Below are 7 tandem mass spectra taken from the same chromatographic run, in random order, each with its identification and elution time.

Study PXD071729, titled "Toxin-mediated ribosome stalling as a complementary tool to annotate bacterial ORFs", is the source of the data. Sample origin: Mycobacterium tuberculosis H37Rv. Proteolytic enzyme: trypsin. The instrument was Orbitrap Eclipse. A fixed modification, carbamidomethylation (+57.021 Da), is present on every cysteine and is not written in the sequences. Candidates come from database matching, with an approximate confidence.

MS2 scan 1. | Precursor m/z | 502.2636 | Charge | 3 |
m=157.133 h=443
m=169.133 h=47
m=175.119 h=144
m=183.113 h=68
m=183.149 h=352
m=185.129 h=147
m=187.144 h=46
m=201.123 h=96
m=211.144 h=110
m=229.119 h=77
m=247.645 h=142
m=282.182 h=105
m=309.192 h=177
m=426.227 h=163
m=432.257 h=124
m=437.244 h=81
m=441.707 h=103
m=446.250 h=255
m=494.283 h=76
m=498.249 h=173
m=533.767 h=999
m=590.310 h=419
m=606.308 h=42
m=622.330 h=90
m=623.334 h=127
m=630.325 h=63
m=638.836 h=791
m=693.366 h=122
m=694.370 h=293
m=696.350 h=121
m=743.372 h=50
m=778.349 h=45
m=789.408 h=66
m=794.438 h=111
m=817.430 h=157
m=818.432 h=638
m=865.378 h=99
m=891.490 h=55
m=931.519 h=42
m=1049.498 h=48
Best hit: IDPIALSGEDYRR (0.99)
Assigned peaks:
m=157.133 h=443 <IA-CO internal>
m=169.133 h=47 <unassigned>
m=175.119 h=144 <y1>
m=183.113 h=68 <unassigned>
m=183.149 h=352 <PI-CO internal>
m=185.129 h=147 <IA internal>
m=187.144 h=46 <unassigned>
m=201.123 h=96 <a2>
m=211.144 h=110 <PI internal>
m=229.119 h=77 <b2>
m=247.645 h=142 <y3++>
m=282.182 h=105 <PIA internal>
m=309.192 h=177 <unassigned>
m=426.227 h=163 <y11+++>
m=432.257 h=124 <unassigned>
m=437.244 h=81 <unassigned>
m=441.707 h=103 <y7++>
m=446.250 h=255 <unassigned>
m=494.283 h=76 <y3>
m=498.249 h=173 <y8++>
m=533.767 h=999 <y9++>
m=590.310 h=419 <y10++>
m=606.308 h=42 <unassigned>
m=622.330 h=90 <unassigned>
m=623.334 h=127 <unassigned>
m=630.325 h=63 <y11-NH3++>
m=638.836 h=791 <y11++>
m=693.366 h=122 <unassigned>
m=694.370 h=293 <unassigned>
m=696.350 h=121 <y12++>
m=743.372 h=50 <unassigned>
m=778.349 h=45 <y6-NH3>
m=789.408 h=66 <unassigned>
m=794.438 h=111 <unassigned>
m=817.430 h=157 <unassigned>
m=818.432 h=638 <unassigned>
m=865.378 h=99 <y7-NH3>
m=891.490 h=55 <unassigned>
m=931.519 h=42 <unassigned>
m=1049.498 h=48 <y9-NH3>
RT (min): 66.9

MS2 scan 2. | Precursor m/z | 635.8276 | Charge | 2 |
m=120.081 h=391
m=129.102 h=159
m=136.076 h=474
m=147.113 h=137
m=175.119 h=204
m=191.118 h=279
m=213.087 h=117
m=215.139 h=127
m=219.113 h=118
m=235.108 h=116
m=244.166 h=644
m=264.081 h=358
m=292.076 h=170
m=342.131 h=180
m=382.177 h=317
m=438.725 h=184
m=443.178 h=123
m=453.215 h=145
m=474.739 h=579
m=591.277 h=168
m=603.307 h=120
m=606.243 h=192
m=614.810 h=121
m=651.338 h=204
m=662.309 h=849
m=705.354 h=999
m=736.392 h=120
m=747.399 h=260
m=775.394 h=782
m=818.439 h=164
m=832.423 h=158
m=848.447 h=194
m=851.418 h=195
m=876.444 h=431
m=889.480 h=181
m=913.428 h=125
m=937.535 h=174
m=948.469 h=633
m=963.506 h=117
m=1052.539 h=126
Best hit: AFYALPAENFK (0.99)
Assigned peaks:
m=120.081 h=391 <imm F>
m=129.102 h=159 <y1-H2O>
m=136.076 h=474 <imm Y>
m=147.113 h=137 <y1>
m=175.119 h=204 <unassigned>
m=191.118 h=279 <a2>
m=213.087 h=117 <unassigned>
m=215.139 h=127 <unassigned>
m=219.113 h=118 <b2>
m=235.108 h=116 <unassigned>
m=244.166 h=644 <unassigned>
m=264.081 h=358 <unassigned>
m=292.076 h=170 <unassigned>
m=342.131 h=180 <unassigned>
m=382.177 h=317 <b3>
m=438.725 h=184 <unassigned>
m=443.178 h=123 <unassigned>
m=453.215 h=145 <b4>
m=474.739 h=579 <unassigned>
m=591.277 h=168 <y5-NH3>
m=603.307 h=120 <unassigned>
m=606.243 h=192 <unassigned>
m=614.810 h=121 <unassigned>
m=651.338 h=204 <unassigned>
m=662.309 h=849 <unassigned>
m=705.354 h=999 <y6>
m=736.392 h=120 <unassigned>
m=747.399 h=260 <unassigned>
m=775.394 h=782 <unassigned>
m=818.439 h=164 <y7>
m=832.423 h=158 <unassigned>
m=848.447 h=194 <unassigned>
m=851.418 h=195 <unassigned>
m=876.444 h=431 <unassigned>
m=889.480 h=181 <y8>
m=913.428 h=125 <unassigned>
m=937.535 h=174 <unassigned>
m=948.469 h=633 <unassigned>
m=963.506 h=117 <unassigned>
m=1052.539 h=126 <y9>
RT (min): 88.1

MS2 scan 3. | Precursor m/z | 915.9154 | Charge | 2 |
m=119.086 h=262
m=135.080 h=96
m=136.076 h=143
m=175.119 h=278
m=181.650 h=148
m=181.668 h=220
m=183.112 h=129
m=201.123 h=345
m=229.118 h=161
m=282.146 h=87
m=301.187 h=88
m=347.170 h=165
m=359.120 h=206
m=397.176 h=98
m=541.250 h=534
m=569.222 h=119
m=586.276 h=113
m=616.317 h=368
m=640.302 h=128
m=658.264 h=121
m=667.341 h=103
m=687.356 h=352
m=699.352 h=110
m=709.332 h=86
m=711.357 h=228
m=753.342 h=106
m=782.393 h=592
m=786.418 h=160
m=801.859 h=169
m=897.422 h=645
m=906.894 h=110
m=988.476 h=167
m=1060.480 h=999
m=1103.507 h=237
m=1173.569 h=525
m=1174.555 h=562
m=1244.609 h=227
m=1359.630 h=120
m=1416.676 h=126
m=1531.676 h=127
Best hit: EVADGDALYDAAVGHGDR (0.99)
Assigned peaks:
m=119.086 h=262 <unassigned>
m=135.080 h=96 <unassigned>
m=136.076 h=143 <imm Y>
m=175.119 h=278 <y1>
m=181.650 h=148 <unassigned>
m=181.668 h=220 <unassigned>
m=183.112 h=129 <unassigned>
m=201.123 h=345 <a2>
m=229.118 h=161 <b2>
m=282.146 h=87 <b3-H2O>
m=301.187 h=88 <unassigned>
m=347.170 h=165 <y3>
m=359.120 h=206 <ADGD internal>
m=397.176 h=98 <b4-H2O>
m=541.250 h=534 <y5>
m=569.222 h=119 <b6-H2O>
m=586.276 h=113 <unassigned>
m=616.317 h=368 <unassigned>
m=640.302 h=128 <unassigned>
m=658.264 h=121 <b7>
m=667.341 h=103 <unassigned>
m=687.356 h=352 <unassigned>
m=699.352 h=110 <unassigned>
m=709.332 h=86 <unassigned>
m=711.357 h=228 <y7>
m=753.342 h=106 <b8-H2O>
m=782.393 h=592 <y8>
m=786.418 h=160 <unassigned>
m=801.859 h=169 <y16++>
m=897.422 h=645 <y9>
m=906.894 h=110 <unassigned>
m=988.476 h=167 <unassigned>
m=1060.480 h=999 <y10>
m=1103.507 h=237 <unassigned>
m=1173.569 h=525 <y11>
m=1174.555 h=562 <unassigned>
m=1244.609 h=227 <y12>
m=1359.630 h=120 <y13>
m=1416.676 h=126 <y14>
m=1531.676 h=127 <y15>
RT (min): 68.0

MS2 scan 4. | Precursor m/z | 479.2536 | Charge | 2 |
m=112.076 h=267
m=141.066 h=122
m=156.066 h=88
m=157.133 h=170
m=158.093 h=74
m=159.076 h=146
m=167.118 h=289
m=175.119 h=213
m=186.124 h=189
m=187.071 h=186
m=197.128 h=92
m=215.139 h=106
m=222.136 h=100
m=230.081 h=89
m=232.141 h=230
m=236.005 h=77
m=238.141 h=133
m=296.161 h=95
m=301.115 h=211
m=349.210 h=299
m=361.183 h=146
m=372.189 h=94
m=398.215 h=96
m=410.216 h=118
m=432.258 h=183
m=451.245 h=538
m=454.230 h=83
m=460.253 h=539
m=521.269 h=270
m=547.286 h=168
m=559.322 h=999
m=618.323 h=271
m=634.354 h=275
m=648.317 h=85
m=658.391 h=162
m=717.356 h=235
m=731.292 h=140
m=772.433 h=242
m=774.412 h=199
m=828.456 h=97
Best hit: (-17.03)-QSTVVDLGR (0.99)
Assigned peaks:
m=112.076 h=267 <unassigned>
m=141.066 h=122 <unassigned>
m=156.066 h=88 <unassigned>
m=157.133 h=170 <unassigned>
m=158.093 h=74 <y1-NH3>
m=159.076 h=146 <unassigned>
m=167.118 h=289 <unassigned>
m=175.119 h=213 <y1>
m=186.124 h=189 <unassigned>
m=187.071 h=186 <unassigned>
m=197.128 h=92 <unassigned>
m=215.139 h=106 <unassigned>
m=222.136 h=100 <unassigned>
m=230.081 h=89 <unassigned>
m=232.141 h=230 <y2>
m=236.005 h=77 <unassigned>
m=238.141 h=133 <unassigned>
m=296.161 h=95 <unassigned>
m=301.115 h=211 <unassigned>
m=349.210 h=299 <unassigned>
m=361.183 h=146 <unassigned>
m=372.189 h=94 <unassigned>
m=398.215 h=96 <unassigned>
m=410.216 h=118 <unassigned>
m=432.258 h=183 <unassigned>
m=451.245 h=538 <unassigned>
m=454.230 h=83 <unassigned>
m=460.253 h=539 <y4>
m=521.269 h=270 <unassigned>
m=547.286 h=168 <unassigned>
m=559.322 h=999 <y5>
m=618.323 h=271 <unassigned>
m=634.354 h=275 <unassigned>
m=648.317 h=85 <unassigned>
m=658.391 h=162 <y6>
m=717.356 h=235 <unassigned>
m=731.292 h=140 <unassigned>
m=772.433 h=242 <unassigned>
m=774.412 h=199 <unassigned>
m=828.456 h=97 <y8-H2O>
RT (min): 33.5

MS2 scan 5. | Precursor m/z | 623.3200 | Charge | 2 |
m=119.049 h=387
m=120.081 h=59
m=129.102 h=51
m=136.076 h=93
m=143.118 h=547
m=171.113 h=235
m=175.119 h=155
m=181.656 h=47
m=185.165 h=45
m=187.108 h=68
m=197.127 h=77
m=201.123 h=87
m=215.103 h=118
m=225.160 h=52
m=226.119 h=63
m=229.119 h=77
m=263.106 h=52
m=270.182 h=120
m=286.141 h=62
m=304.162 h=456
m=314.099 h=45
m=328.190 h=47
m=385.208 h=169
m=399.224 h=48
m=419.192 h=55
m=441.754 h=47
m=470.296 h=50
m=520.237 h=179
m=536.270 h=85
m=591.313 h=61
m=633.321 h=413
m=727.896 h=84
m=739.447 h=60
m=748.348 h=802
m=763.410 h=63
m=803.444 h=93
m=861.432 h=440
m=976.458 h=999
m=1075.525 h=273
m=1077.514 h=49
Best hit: GLVDIDLTDER (0.99)
Assigned peaks:
m=119.049 h=387 <unassigned>
m=120.081 h=59 <unassigned>
m=129.102 h=51 <unassigned>
m=136.076 h=93 <unassigned>
m=143.118 h=547 <a2>
m=171.113 h=235 <b2>
m=175.119 h=155 <y1>
m=181.656 h=47 <unassigned>
m=185.165 h=45 <unassigned>
m=187.108 h=68 <VD-CO internal>
m=197.127 h=77 <unassigned>
m=201.123 h=87 <DI-CO internal>
m=215.103 h=118 <VD internal>
m=225.160 h=52 <unassigned>
m=226.119 h=63 <unassigned>
m=229.119 h=77 <DI internal>
m=263.106 h=52 <unassigned>
m=270.182 h=120 <b3>
m=286.141 h=62 <unassigned>
m=304.162 h=456 <y2>
m=314.099 h=45 <unassigned>
m=328.190 h=47 <unassigned>
m=385.208 h=169 <b4>
m=399.224 h=48 <unassigned>
m=419.192 h=55 <y3>
m=441.754 h=47 <unassigned>
m=470.296 h=50 <unassigned>
m=520.237 h=179 <y4>
m=536.270 h=85 <unassigned>
m=591.313 h=61 <unassigned>
m=633.321 h=413 <y5>
m=727.896 h=84 <unassigned>
m=739.447 h=60 <unassigned>
m=748.348 h=802 <y6>
m=763.410 h=63 <unassigned>
m=803.444 h=93 <unassigned>
m=861.432 h=440 <y7>
m=976.458 h=999 <y8>
m=1075.525 h=273 <y9>
m=1077.514 h=49 <unassigned>
RT (min): 84.1

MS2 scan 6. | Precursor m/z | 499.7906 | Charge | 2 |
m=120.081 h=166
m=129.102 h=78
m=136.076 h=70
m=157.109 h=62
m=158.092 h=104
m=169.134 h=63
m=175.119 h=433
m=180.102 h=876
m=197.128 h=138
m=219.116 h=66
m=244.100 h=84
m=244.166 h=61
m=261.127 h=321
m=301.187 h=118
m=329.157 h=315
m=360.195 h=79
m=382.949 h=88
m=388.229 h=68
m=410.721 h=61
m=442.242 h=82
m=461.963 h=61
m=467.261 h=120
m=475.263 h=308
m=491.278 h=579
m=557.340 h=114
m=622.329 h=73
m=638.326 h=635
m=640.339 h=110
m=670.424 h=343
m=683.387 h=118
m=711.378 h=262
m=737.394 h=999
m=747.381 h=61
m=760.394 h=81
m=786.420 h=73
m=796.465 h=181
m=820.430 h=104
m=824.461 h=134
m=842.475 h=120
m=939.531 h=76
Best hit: RGDLPTALR (0.99)
Assigned peaks:
m=120.081 h=166 <unassigned>
m=129.102 h=78 <unassigned>
m=136.076 h=70 <unassigned>
m=157.109 h=62 <y1-H2O>
m=158.092 h=104 <y1-NH3>
m=169.134 h=63 <unassigned>
m=175.119 h=433 <y1>
m=180.102 h=876 <unassigned>
m=197.128 h=138 <unassigned>
m=219.116 h=66 <unassigned>
m=244.100 h=84 <unassigned>
m=244.166 h=61 <unassigned>
m=261.127 h=321 <unassigned>
m=301.187 h=118 <unassigned>
m=329.157 h=315 <b3>
m=360.195 h=79 <unassigned>
m=382.949 h=88 <unassigned>
m=388.229 h=68 <unassigned>
m=410.721 h=61 <unassigned>
m=442.242 h=82 <b4>
m=461.963 h=61 <unassigned>
m=467.261 h=120 <unassigned>
m=475.263 h=308 <unassigned>
m=491.278 h=579 <p-NH3++>
m=557.340 h=114 <y5>
m=622.329 h=73 <b6-H2O>
m=638.326 h=635 <unassigned>
m=640.339 h=110 <b6>
m=670.424 h=343 <y6>
m=683.387 h=118 <a7>
m=711.378 h=262 <b7>
m=737.394 h=999 <unassigned>
m=747.381 h=61 <unassigned>
m=760.394 h=81 <unassigned>
m=786.420 h=73 <unassigned>
m=796.465 h=181 <a8>
m=820.430 h=104 <unassigned>
m=824.461 h=134 <b8>
m=842.475 h=120 <y8>
m=939.531 h=76 <unassigned>
Probably co-isolated: LM(+15.99)VYSAAAR, 2+, precursor 499.26. Ions: b2 261.13, b3 360.20, y4 388.23, y5 475.26, y6 638.33, y7 737.39
RT (min): 45.9

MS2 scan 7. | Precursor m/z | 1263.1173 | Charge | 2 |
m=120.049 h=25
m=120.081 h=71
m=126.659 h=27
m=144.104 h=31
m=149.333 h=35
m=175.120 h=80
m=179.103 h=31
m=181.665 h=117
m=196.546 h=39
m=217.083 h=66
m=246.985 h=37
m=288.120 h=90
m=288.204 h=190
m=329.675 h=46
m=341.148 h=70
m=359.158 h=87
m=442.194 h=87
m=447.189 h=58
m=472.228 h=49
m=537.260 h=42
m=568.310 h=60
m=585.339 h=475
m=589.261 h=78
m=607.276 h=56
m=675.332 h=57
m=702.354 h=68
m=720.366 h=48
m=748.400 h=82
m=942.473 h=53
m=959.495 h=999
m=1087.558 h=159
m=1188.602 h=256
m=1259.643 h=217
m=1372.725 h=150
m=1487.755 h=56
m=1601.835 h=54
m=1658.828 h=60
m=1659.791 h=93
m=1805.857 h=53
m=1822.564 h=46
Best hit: FTSEAALFGNDLATQPNYPAEIR (0.99)
Assigned peaks:
m=120.049 h=25 <unassigned>
m=120.081 h=71 <imm F>
m=126.659 h=27 <unassigned>
m=144.104 h=31 <unassigned>
m=149.333 h=35 <unassigned>
m=175.120 h=80 <y1>
m=179.103 h=31 <unassigned>
m=181.665 h=117 <unassigned>
m=196.546 h=39 <unassigned>
m=217.083 h=66 <SE internal>
m=246.985 h=37 <unassigned>
m=288.120 h=90 <SEA internal>
m=288.204 h=190 <y2>
m=329.675 h=46 <unassigned>
m=341.148 h=70 <unassigned>
m=359.158 h=87 <SEAA internal>
m=442.194 h=87 <unassigned>
m=447.189 h=58 <b4-H2O>
m=472.228 h=49 <unassigned>
m=537.260 h=42 <unassigned>
m=568.310 h=60 <y5-NH3>
m=585.339 h=475 <y5>
m=589.261 h=78 <b6-H2O>
m=607.276 h=56 <b6>
m=675.332 h=57 <unassigned>
m=702.354 h=68 <b7-H2O>
m=720.366 h=48 <b7>
m=748.400 h=82 <y6>
m=942.473 h=53 <y8-NH3>
m=959.495 h=999 <y8>
m=1087.558 h=159 <y9>
m=1188.602 h=256 <y10>
m=1259.643 h=217 <y11>
m=1372.725 h=150 <y12>
m=1487.755 h=56 <y13>
m=1601.835 h=54 <unassigned>
m=1658.828 h=60 <y15>
m=1659.791 h=93 <unassigned>
m=1805.857 h=53 <unassigned>
m=1822.564 h=46 <unassigned>
RT (min): 98.7